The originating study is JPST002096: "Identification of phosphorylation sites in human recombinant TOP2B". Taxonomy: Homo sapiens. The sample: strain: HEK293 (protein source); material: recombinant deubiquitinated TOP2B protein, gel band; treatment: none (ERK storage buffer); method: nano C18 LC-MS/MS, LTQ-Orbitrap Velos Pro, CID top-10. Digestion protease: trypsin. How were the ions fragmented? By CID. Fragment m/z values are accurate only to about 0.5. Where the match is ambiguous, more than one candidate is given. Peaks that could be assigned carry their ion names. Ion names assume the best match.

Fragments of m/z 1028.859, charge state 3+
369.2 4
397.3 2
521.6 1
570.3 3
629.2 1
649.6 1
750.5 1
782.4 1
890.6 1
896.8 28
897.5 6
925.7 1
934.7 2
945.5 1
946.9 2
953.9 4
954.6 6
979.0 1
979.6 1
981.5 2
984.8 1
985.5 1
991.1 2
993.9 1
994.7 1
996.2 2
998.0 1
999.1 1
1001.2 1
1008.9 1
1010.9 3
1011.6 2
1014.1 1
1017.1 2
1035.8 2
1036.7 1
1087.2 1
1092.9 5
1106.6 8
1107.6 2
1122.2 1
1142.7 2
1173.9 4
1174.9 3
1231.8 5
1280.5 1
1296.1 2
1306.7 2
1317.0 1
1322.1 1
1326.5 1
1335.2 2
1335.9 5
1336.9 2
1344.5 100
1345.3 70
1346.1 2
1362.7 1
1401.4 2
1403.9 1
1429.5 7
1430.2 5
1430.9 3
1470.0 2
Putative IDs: unassigned